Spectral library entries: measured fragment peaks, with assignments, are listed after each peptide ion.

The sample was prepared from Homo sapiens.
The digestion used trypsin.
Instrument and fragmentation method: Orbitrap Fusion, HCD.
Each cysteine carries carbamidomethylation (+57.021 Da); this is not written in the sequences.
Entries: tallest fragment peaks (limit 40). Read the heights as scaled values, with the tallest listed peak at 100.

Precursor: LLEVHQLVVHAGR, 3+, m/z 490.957
120.08 | 20 / 129.10 | 9 / 136.08 | 9 / 138.05 | 9 / 147.11 | 8 / 147.76 | 8 / 149.02 | 10 / 175.12 | 9 "y1" /
187.14 | 9 / 199.18 | 100 "a2" / 201.12 | 19 / 213.15 | 9 / 220.62 | 37 "y4++" / 227.17 | 45 "b2" / 237.13 | 16 "internal VH" / 266.12 | 9 "internal HQ" /
303.18 | 21 "y3" / 390.26 | 22 / 392.85 | 25 / 409.56 | 16 / 409.90 | 21 / 415.90 | 18 / 440.24 | 46 "y4" / 449.56 | 8 /
453.59 | 16 / 508.79 | 58 "y9++" / 539.30 | 39 "y5" / 548.62 | 20 / 558.32 | 27 "y10++" / 607.32 | 9 / 608.32 | 16 / 613.84 | 39 "y11-H2O++" /
622.35 | 21 / 622.85 | 83 "y11++" / 638.37 | 38 "y6" / 672.84 | 8 / 679.39 | 38 "y12++" / 751.46 | 36 "y7" / 879.51 | 45 "y8" / 932.55 | 20 "b8"
Match probability: 0.99